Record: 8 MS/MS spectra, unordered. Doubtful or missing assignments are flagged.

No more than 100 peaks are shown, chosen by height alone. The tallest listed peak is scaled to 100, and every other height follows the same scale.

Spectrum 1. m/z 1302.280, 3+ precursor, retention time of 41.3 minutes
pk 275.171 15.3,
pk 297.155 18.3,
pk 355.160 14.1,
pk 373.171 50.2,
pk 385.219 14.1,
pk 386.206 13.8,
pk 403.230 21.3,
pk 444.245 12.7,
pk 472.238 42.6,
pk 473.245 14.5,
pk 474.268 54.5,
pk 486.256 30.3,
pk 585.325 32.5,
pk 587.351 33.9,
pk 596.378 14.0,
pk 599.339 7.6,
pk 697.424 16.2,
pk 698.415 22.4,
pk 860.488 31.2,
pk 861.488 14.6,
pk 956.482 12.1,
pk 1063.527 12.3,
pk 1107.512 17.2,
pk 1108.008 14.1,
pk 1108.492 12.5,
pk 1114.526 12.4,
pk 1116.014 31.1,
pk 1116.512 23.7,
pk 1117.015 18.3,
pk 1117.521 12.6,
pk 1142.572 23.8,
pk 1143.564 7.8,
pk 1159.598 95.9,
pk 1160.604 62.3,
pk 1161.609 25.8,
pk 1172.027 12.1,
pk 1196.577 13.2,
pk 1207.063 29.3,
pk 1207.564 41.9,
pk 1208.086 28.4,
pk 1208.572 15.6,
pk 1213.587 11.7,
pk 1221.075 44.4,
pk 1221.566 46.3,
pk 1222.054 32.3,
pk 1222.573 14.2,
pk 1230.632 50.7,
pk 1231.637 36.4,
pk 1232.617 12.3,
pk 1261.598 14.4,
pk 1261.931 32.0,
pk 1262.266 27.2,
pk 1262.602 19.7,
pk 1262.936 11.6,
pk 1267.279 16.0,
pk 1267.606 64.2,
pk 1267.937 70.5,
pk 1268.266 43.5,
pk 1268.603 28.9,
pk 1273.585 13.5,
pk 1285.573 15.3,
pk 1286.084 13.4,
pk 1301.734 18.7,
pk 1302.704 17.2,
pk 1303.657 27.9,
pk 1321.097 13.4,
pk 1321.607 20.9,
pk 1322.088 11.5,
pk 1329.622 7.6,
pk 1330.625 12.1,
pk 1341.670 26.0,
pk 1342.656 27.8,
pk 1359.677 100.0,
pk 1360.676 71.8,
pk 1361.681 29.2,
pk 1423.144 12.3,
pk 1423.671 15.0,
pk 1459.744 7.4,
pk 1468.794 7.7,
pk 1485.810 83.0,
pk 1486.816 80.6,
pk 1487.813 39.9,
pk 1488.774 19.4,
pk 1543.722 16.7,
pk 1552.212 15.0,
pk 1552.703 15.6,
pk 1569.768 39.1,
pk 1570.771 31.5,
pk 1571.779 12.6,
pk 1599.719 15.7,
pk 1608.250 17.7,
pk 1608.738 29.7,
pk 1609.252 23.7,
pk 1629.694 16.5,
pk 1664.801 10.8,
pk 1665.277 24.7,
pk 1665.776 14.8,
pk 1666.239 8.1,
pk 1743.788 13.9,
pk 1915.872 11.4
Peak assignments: nothing assigned
Best hit: no reliable match

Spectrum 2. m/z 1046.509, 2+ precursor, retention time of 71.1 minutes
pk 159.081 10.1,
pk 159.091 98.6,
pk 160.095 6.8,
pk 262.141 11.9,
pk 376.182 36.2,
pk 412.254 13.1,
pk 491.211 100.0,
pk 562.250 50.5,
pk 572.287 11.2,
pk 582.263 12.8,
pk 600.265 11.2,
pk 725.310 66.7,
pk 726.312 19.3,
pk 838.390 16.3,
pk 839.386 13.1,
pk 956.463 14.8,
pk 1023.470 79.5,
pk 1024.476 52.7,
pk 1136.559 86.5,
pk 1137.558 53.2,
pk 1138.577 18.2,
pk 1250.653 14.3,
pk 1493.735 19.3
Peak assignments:
| m/z | ion |
|---|---|
| 262.14 | y2 +DK |
| 376.18 | y3 +N |
| 491.21 | y4 +N(+0.98) |
| 562.25 | y5 +A |
| 725.31 | y6 +Y |
| 838.39 | y7 +I |
| 1023.47 | y9 +GQ |
| 1136.56 | y10 +L |
| 956.46 | b9 |
| 582.26 | b6-H2O |
| 412.25 | internal ILGQ |
| 159.09 | immonium W |
| 160.10 | immonium W M+1 |
| 726.31 | y6 M+1 |
| 839.39 | y7 M+1 |
| 1024.48 | y9 M+1 |
| 1137.56 | y10 M+1 |
Best hit: GLWGGEGWILGQIYAN(+0.98)NDK 80%; or GLWGGEGWILGQIYANN(+0.98)DK 10%
The doubt is over which residue is modified.

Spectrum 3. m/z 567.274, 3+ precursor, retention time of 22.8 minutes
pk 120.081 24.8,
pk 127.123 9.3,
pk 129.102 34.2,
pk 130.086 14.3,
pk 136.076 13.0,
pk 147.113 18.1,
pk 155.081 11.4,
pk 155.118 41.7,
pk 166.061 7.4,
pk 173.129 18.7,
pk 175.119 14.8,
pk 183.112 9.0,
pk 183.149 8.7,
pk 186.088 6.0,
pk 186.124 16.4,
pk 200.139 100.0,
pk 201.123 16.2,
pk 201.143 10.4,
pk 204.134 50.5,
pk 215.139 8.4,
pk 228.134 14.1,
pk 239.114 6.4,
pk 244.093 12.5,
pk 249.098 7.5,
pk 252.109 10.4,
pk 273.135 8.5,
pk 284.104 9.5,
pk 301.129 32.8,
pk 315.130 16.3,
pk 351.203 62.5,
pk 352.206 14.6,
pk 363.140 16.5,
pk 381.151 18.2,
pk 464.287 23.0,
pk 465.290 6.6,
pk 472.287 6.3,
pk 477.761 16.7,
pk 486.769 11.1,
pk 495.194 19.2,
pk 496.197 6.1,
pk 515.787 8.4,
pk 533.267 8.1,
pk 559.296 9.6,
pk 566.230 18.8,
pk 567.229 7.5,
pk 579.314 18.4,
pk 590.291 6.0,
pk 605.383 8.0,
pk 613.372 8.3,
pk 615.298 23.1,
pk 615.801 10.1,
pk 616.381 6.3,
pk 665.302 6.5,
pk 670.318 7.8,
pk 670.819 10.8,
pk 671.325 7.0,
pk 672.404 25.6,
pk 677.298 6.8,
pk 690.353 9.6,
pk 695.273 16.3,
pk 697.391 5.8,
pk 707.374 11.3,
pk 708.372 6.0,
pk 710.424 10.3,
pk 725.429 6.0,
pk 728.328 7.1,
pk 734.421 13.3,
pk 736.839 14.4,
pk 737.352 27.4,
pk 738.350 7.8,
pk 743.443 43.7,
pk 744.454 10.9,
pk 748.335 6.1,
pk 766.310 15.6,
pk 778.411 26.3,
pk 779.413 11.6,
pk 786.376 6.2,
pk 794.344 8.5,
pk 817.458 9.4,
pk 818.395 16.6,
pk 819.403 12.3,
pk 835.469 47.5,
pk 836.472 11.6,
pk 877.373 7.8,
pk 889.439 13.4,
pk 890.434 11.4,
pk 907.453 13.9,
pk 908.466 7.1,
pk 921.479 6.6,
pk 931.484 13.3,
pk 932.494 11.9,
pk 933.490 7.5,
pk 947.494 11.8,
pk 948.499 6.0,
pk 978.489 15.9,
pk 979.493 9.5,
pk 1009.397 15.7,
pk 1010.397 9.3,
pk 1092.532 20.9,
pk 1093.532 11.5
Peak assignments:
| m/z | ion |
|---|---|
| 147.11 | y1 +K |
| 204.13 | y2 +G |
| 351.20 | y3 +F |
| 464.29 | y4 +I |
| 579.31 | y5 +D |
| 707.37 | y6 +Q |
| 778.41 | y7 +A |
| 907.45 | y8 +E |
| 978.49 | y9 +A |
| 1092.53 | y10 +N |
| 615.30 | y11++ +H |
| 736.84 | y13++ +DQ |
| 786.38 | y14++ +V |
| 228.13 | b2 +(+57.02)-AV |
| 129.10 | y1-H2O |
| 130.09 | y1-NH3 |
| 186.12 | y2-H2O |
| 690.35 | y6-NH3 |
| 889.44 | y8-H2O |
| 670.32 | y12-H2O++ |
| 670.82 | y12-NH3++ |
| 728.33 | y13-NH3++ |
| 200.14 | a2 |
| 315.13 | internal NAE |
| 381.15 | internal DQH |
| 495.19 | internal DQHN |
| 120.08 | immonium F |
| 201.14 | a2 M+1 |
| 352.21 | y3 M+1 |
| 465.29 | y4 M+1 |
| 496.20 | internal DQHN M+1 |
| 615.80 | y11++ M+1 |
| 671.33 | y12-NH3++ M+1 |
| 708.37 | y6 M+1 |
| 779.41 | y7 M+1 |
| 890.43 | y8-H2O M+1 |
| 979.49 | y9 M+1 |
| 1093.53 | y10 M+1 |
Best hit: (+57.02)-AVDQHNAEAQDIFGK 80%

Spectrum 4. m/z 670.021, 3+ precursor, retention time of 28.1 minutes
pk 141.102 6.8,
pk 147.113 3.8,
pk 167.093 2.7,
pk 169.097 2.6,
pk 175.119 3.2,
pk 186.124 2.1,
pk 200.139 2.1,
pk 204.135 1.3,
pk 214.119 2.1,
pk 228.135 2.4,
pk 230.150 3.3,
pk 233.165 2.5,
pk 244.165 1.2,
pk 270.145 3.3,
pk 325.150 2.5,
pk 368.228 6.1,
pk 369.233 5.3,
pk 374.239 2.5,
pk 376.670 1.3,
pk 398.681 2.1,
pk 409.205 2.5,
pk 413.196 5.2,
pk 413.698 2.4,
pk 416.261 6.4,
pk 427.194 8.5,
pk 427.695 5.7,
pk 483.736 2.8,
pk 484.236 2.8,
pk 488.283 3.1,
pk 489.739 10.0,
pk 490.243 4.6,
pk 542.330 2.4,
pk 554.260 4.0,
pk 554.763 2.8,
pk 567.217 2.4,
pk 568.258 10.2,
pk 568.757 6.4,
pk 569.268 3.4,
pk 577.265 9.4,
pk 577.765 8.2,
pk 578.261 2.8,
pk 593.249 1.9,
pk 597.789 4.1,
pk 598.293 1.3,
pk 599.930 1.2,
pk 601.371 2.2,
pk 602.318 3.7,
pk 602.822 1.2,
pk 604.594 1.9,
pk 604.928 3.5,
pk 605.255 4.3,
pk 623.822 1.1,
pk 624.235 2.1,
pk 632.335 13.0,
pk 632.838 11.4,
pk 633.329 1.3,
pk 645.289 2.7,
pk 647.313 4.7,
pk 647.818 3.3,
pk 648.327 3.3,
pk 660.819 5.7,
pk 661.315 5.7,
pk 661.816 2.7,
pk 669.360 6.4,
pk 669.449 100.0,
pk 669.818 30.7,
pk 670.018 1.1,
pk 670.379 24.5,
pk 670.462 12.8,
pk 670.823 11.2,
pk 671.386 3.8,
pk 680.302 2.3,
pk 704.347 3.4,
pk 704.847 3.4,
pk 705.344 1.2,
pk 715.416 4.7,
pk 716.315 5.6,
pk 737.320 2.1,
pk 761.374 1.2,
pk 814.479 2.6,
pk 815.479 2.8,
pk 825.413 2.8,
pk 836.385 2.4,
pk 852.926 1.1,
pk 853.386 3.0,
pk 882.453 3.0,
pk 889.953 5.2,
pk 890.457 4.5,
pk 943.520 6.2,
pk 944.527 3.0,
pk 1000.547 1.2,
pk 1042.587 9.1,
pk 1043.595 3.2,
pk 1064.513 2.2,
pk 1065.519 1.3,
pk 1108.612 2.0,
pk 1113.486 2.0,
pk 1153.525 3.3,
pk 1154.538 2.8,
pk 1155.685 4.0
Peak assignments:
| m/z | ion |
|---|---|
| 147.11 | y1 +K |
| 374.24 | y3 +NI |
| 488.28 | y4 +N |
| 601.37 | y5 +L |
| 715.42 | y6 +N |
| 814.48 | y7 +V |
| 943.52 | y8 +E |
| 1042.59 | y9 +V |
| 1155.69 | y10 +L |
| 889.95 | y15++ |
| 230.15 | b2 +TK |
| 645.29 | b5 +END(+57.02) |
| 716.32 | b6 +A |
| 853.39 | b7 +H |
| 427.19 | b7++ |
| 483.74 | b8++ +L |
| 597.79 | b10++ +VE |
| 704.35 | b12++ +VN |
| 670.02 | precursor+++ |
| 427.70 | b7++ M+1 |
| 484.24 | b8++ M+1 |
| 598.29 | b10++ M+1 |
| 704.85 | b12++ M+1 |
| 705.34 | b12++ M+2 |
| 890.46 | y15++ M+1 |
| 944.53 | y8 M+1 |
| 1043.60 | y9 M+1 |
Best hit: TKEND(+57.02)AHLVEVNLNNIK 65%; or TKE(+57.02)NDAHLVEVNLNNIK 10%
The doubt is over which residue is modified.

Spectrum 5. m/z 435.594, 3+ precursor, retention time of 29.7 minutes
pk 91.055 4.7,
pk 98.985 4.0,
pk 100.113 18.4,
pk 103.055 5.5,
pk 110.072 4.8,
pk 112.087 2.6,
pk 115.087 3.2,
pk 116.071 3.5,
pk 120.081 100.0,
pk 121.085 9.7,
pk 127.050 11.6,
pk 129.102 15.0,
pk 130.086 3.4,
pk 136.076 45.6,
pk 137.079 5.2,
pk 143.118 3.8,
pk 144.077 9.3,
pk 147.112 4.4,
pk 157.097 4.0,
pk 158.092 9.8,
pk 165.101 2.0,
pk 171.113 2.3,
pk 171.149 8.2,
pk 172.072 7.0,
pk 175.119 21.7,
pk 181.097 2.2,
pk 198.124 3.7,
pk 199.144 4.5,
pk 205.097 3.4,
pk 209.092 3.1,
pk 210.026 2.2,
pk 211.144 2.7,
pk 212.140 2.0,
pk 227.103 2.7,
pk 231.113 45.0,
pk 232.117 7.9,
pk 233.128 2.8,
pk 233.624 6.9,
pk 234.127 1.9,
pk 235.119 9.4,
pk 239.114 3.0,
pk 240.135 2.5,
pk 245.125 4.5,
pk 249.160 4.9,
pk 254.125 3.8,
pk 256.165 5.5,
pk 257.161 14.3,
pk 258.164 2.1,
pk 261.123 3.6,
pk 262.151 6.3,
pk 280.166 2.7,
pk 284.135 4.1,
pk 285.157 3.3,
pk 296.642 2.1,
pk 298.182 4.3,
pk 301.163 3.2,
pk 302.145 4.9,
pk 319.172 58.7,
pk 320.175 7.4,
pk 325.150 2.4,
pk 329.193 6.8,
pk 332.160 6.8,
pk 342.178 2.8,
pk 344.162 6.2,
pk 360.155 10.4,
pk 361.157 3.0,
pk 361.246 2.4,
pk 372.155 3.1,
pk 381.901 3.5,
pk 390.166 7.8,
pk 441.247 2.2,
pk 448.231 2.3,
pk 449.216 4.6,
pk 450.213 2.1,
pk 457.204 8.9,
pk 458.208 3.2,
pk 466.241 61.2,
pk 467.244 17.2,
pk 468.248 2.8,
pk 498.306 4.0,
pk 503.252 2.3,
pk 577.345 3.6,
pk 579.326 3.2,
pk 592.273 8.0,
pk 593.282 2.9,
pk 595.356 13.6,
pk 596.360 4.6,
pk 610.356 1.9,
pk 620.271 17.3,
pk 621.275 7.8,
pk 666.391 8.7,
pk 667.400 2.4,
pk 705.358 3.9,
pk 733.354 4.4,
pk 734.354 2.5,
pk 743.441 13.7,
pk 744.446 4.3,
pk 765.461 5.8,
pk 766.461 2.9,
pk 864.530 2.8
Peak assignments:
| m/z | ion |
|---|---|
| 147.11 | y1 +K |
| 361.25 | y3 +TL |
| 498.31 | y4 +H |
| 595.36 | y5 +P |
| 298.18 | y5++ |
| 666.39 | y6 +A |
| 765.46 | y7 +V |
| 864.53 | y8 +V |
| 172.07 | b1 +(+57.02)-N |
| 285.16 | b2 +L |
| 342.18 | b3 +G |
| 441.25 | b4 +V |
| 129.10 | y1-H2O |
| 130.09 | y1-NH3 |
| 577.35 | y5-H2O |
| 325.15 | b3-NH3 |
| 144.08 | a1 |
| 257.16 | a2 |
| 110.07 | immonium H |
| 258.16 | a2 M+1 |
| 596.36 | y5 M+1 |
| 667.40 | y6 M+1 |
| 766.46 | y7 M+1 |
Best hit: (+57.02)-NLGVVVAPHTLK 35%

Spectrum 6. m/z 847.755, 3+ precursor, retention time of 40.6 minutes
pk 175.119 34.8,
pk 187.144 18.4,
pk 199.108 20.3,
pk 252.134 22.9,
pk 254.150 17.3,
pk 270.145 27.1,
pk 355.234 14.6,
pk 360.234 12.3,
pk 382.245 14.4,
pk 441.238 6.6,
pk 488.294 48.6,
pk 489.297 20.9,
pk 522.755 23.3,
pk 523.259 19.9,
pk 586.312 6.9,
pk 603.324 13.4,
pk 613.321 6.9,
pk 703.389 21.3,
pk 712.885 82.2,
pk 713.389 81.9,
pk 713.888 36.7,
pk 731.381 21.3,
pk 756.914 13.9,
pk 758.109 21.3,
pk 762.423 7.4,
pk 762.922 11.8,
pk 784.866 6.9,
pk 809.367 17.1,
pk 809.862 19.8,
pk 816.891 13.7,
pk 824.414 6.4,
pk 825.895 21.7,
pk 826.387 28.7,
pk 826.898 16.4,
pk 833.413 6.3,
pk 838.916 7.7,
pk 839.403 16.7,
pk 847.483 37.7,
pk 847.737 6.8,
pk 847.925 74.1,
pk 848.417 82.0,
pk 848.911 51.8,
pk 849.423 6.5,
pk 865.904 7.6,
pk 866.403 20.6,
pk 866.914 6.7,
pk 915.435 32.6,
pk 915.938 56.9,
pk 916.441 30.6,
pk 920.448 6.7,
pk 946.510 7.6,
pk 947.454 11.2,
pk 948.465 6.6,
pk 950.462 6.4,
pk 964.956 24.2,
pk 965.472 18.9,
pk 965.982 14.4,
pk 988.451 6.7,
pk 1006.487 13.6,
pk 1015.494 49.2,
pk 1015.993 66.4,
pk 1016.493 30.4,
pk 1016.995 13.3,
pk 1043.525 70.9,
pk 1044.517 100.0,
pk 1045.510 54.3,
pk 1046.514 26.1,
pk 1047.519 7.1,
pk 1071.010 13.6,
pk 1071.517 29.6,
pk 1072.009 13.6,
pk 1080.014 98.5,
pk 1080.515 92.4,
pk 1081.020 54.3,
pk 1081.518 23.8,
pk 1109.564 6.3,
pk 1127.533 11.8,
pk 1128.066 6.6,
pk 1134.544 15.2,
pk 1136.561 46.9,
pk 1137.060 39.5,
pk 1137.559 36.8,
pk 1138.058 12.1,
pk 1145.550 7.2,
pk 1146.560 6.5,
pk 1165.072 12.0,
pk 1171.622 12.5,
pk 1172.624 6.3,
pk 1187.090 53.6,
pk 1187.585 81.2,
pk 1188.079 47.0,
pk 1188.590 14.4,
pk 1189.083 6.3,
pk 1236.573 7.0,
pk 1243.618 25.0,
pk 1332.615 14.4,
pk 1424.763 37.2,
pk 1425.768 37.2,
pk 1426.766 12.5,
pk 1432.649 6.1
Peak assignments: nothing assigned
Best hit: no peptide assigned

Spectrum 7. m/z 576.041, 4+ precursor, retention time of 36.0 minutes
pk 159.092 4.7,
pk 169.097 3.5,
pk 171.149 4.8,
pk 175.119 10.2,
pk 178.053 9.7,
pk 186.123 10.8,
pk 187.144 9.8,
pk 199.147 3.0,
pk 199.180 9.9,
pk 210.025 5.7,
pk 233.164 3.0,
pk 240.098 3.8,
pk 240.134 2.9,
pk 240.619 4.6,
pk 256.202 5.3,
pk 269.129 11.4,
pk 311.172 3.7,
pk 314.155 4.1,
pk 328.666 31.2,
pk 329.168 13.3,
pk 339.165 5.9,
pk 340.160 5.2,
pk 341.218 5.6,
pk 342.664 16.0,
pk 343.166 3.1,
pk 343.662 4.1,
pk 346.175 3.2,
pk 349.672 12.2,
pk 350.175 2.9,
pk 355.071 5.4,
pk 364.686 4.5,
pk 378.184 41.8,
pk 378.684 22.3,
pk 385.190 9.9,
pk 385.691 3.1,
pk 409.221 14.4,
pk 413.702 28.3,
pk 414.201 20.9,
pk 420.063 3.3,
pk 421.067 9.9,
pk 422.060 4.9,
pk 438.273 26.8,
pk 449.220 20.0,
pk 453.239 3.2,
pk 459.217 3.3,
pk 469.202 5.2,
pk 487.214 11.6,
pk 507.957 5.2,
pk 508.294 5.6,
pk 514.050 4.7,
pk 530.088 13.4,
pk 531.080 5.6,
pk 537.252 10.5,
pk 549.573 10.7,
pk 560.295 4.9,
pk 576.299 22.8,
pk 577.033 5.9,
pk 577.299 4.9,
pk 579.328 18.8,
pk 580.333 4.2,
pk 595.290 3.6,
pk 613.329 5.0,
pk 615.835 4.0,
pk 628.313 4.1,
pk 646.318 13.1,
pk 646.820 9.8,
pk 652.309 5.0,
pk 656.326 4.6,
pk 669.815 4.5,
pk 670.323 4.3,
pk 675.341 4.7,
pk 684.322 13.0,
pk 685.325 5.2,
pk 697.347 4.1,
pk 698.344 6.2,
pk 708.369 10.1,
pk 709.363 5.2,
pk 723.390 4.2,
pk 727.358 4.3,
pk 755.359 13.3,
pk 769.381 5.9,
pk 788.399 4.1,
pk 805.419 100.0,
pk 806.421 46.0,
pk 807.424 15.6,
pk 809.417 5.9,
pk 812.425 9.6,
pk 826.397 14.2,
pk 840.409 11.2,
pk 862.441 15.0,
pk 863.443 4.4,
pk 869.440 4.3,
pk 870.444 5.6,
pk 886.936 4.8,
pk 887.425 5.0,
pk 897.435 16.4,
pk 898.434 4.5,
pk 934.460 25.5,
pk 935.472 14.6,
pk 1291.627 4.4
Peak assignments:
| m/z | ion |
|---|---|
| 175.12 | y1 +R |
| 409.22 | y3 +FS |
| 579.33 | y5 +GI |
| 708.37 | y6 +E |
| 805.42 | y7 +P |
| 934.46 | y8 +E |
| 560.30 | y10++ +GK |
| 1291.63 | y12 +GD |
| 646.32 | y12++ |
| 809.42 | y16++ |
| 240.62 | b3++ +(+57.02)-RHE |
| 537.25 | b4 +G |
| 269.13 | b4++ |
| 684.32 | b5 +F |
| 342.66 | b5++ |
| 755.36 | b6 +A |
| 378.18 | b6++ |
| 826.40 | b7 +A |
| 413.70 | b7++ |
| 897.44 | b8 +A |
| 449.22 | b8++ |
| 346.18 | y6-NH3++ |
| 788.40 | y7-NH3 |
| 459.22 | y8-NH3++ |
| 675.34 | b13-H2O++ |
| 656.33 | a5 |
| 869.44 | a8 |
| 186.12 | internal GK |
| 343.17 | b5++ M+1 |
| 378.68 | b6++ M+1 |
| 414.20 | b7++ M+1 |
| 580.33 | y5 M+1 |
| 646.82 | y12++ M+1 |
| 685.33 | b5 M+1 |
| 806.42 | y7 M+1 |
| 807.42 | y7 M+2 |
| 898.43 | b8 M+1 |
| 935.47 | y8 M+1 |
Best hit: (+57.02)-RHEGFAAALGDGKEPEGIFSR 55%; or RH(+57.02)EGFAAALGDGKEPEGIFSR 15%
The doubt is over which residue is modified.

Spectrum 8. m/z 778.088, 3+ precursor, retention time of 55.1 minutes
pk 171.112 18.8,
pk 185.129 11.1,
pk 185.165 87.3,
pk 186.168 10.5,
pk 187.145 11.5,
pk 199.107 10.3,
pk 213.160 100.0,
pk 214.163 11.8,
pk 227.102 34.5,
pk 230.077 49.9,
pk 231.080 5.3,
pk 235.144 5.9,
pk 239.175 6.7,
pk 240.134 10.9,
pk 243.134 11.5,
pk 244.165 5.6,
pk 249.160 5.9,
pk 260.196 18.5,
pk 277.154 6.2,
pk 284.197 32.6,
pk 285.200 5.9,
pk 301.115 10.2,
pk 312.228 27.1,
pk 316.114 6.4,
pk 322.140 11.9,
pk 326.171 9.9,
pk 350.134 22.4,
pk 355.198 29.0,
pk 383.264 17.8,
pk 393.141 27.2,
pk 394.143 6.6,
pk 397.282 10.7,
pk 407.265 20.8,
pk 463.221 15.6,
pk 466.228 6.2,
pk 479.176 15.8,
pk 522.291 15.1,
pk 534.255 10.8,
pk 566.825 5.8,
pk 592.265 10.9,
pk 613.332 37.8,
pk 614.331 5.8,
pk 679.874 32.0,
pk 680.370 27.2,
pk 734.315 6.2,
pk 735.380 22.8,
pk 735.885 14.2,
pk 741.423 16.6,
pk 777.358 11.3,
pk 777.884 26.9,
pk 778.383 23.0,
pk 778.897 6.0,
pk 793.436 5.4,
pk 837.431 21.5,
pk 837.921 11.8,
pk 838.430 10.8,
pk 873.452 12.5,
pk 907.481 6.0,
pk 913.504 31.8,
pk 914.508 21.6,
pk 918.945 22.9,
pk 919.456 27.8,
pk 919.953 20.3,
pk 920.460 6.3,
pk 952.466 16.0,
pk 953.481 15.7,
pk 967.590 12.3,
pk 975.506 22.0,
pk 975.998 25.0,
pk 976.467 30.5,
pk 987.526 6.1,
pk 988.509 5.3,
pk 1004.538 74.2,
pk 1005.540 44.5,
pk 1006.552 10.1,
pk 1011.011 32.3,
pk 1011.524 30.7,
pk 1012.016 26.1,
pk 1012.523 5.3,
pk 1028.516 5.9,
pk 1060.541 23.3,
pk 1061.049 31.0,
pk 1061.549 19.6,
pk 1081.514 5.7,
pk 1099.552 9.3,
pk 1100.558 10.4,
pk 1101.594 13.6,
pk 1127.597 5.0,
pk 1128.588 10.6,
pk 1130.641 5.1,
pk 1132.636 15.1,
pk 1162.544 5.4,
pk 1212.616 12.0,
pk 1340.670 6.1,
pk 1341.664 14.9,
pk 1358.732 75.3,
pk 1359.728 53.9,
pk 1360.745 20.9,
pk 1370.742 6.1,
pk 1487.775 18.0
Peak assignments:
| m/z | ion |
|---|---|
| 260.20 | y2 +LK |
| 407.27 | y3 +F |
| 522.29 | y4 +D |
| 793.44 | y7 +SAL |
| 907.48 | y8 +N |
| 1004.54 | y9 +P |
| 1132.64 | y10 +K |
| 566.83 | y10++ |
| 1358.73 | y12 +PE |
| 679.87 | y12++ |
| 1487.78 | y13 +E |
| 837.43 | y14++ +E(+57.02) |
| 918.95 | y15++ +Y |
| 975.51 | y16++ +L |
| 1011.01 | y17++ +A |
| 1060.54 | y18++ +V |
| 213.16 | b2 +VL |
| 312.23 | b3 +V |
| 383.26 | b4 +A |
| 987.53 | y9-NH3 |
| 735.38 | y13-H2O++ |
| 1028.52 | b18-NH3++ |
| 185.17 | a2 |
| 171.11 | internal VA |
| 185.13 | internal AL |
| 199.11 | internal EP-CO |
| 227.10 | internal EP |
| 249.16 | internal LY-CO |
| 277.15 | internal LY |
| 284.20 | internal LVA |
| 316.11 | internal E(+57.02)E |
| 322.14 | internal YE(+57.02)-CO |
| 350.13 | internal YE(+57.02) |
| 355.20 | internal PEK |
| 397.28 | internal LVAL |
| 463.22 | internal LYE(+57.02) |
| 479.18 | internal YE(+57.02)E |
| 534.26 | internal ALYE(+57.02) |
| 186.17 | a2 M+1 |
| 214.16 | b2 M+1 |
| 285.20 | internal LVA M+1 |
| 680.37 | y12++ M+1 |
| 735.89 | y13-H2O++ M+1 |
| 1005.54 | y9 M+1 |
| 1006.55 | y9 M+2 |
| 1061.05 | y18++ M+1 |
| 1061.55 | y18++ M+2 |
| 1359.73 | y12 M+1 |
Best hit: VLVALYE(+57.02)EPEKPNSALDFLK 75%; or VLVALYEE(+57.02)PEKPNSALDFLK 15%
The doubt is over which residue is modified.

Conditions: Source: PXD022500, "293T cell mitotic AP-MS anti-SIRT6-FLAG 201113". Sample source (organism): Homo sapiens. The sample: strain: HEK293T; material: cells; treatment: paclitaxel (mitotic arrest); time: mitosis; medium: DMEM with 10% fetal bovine serum; extract: anti-FLAG immunoprecipitation, in-gel digest. The peptides result from digestion with trypsin. Fragmentation was carried out by HCD, with Q Exactive HF as the instrument.